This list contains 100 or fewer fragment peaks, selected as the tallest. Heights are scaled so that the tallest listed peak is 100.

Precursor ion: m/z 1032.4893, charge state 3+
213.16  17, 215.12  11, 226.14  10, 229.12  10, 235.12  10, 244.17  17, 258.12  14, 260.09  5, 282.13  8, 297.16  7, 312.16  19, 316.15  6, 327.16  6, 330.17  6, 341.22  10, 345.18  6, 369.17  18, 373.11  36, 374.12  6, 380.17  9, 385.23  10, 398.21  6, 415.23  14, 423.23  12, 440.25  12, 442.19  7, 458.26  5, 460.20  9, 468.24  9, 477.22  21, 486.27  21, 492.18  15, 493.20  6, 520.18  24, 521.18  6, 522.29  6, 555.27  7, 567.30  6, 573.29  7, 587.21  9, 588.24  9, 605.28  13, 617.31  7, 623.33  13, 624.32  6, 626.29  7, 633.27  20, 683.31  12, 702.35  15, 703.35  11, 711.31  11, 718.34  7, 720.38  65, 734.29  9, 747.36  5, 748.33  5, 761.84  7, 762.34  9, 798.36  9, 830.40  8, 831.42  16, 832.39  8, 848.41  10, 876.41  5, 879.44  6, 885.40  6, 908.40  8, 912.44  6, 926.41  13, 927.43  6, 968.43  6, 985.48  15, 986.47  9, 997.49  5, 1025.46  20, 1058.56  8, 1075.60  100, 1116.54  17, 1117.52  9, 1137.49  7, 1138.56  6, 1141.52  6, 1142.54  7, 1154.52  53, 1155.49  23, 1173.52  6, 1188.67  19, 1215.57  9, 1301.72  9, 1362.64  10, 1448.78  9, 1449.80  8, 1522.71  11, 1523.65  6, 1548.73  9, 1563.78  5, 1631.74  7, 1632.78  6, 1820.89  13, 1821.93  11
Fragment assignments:
244.17 y2 +PK
415.23 y4 +GN
486.27 y5 +A
623.33 y6 +H
720.38 y7 +P
985.48 y9 +HQ
1116.54 y10 +M
1548.73 y13 +WFV
848.41 y14++ +M[Oxidation]
573.29 b6
398.21 y4-NH3
703.35 y7-NH3
831.42 y8-NH3
555.27 b6-H2O
Top candidate: TVLDSGISELM[Oxidation]THM[Oxidation]WFVMHQPHAGNPK
Reliability: very likely, 85%
Formula: C136H207N37O40S3 | Explained intensity: 19% | Backbone bonds with an ion: 10 of 26 | Source protein: Alpha-crystallin A chain (Cryaa, P24622) | Protein positions: 55-81 | Order taken from the database: T1-G6, I7-H13, W15-V17, H19-Q20, G24-N25, P26-K27

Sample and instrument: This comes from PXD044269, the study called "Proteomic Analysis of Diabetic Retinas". The sample derives from Mus musculus. Sample details: strain: C57BL/6J; material: retina; extract: global proteome (no glycan enrichment). Protease for the digest: trypsin. Acquired on LTQ Orbitrap Velos.